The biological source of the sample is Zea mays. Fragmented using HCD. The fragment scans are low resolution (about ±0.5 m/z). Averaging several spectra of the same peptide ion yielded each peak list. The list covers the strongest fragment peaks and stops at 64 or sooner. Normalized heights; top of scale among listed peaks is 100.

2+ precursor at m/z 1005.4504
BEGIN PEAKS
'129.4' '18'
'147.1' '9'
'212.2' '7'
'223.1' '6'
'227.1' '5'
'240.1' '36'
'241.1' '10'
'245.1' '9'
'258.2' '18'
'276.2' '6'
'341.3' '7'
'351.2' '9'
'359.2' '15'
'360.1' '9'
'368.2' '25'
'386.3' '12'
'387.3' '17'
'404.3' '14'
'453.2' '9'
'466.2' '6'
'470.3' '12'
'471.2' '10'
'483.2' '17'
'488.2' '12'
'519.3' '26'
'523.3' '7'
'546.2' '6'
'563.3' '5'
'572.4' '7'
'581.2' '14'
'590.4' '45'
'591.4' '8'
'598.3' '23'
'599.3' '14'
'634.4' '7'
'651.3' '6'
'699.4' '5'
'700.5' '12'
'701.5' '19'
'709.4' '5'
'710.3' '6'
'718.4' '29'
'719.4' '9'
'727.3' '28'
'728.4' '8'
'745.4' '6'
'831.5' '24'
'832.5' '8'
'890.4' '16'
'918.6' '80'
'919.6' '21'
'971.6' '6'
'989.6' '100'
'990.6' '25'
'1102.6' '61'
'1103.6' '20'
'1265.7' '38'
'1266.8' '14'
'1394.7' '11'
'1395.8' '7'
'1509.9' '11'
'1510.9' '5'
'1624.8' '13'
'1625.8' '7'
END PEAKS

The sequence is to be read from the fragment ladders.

The precursor is at m/z 1005.4504, its charge is 2+, and its neutral mass is 2008.886 Da.

y ladder as read from the C-terminus, with water plus a proton (19.018) as the base:
y1 147.1: +128.1 = K/Q
y2 276.2: +129.1 = E
y3 404.3: +128.1 = K/Q
y4 519.3: +115.0 = D
y5 590.4: +71.1 = A
y6 718.4: +128.0 = K/Q
y7 831.5: +113.1 = L/I
y8 918.6: +87.1 = S
y9 989.6: +71.0 = A
y10 1102.6: +113.0 = L/I
y11 1265.7: +163.1 = Y
y12 1394.7: +129.0 = E
y13 1509.9: +115.2 = D
y14 1624.8: +114.9 = D
Spacing between the final y ion and MH+: 385.1 = an unresolved gap

b series, N-terminal end first, starting from the mass of a proton (1.007):
b2 258.2: +257.2 = a gap that may be A + W, or E + K/Q, or R + T (this step gives no order)
b3 386.3: +128.1 = K/Q
b? 745.4: +359.1 = an unresolved gap

Result: (257.2 Da)(K/Q)DDEYLASL(K/Q)AD(K/Q)E(K/Q), incomplete where a mass is shown. L = Leu or Ile.

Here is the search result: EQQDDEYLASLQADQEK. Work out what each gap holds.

257.2 = EQ (calculated 257.101)
The peptide's calculated mass is 2008.886 Da.

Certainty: secure
Explained peaks: y1 147.1, b2-18 240.1, b2 258.2, y2 276.2, b3-18 368.2, b3 386.3, y3-17 387.3, y3 404.3, b4-18 483.2, y4 519.3, y5-18 572.4, y5 590.4, y5 13C 591.4, b5-18 598.3, y6-18 700.5, y6-17 701.5, y6 718.4, y6 13C 719.4, b6-18 727.3, b6 745.4, y7 831.5, y7 13C 832.5, b7-18 890.4, y8 918.6, y8 13C 919.6, y9-18 971.6, y9 989.6, y9 13C 990.6, y10 1102.6, y10 13C 1103.6, y11 1265.7, y11 13C 1266.8, y12 1394.7, y12 13C 1395.8, y13 1509.9, y13 13C 1510.9, y14 1624.8, y14 13C 1625.8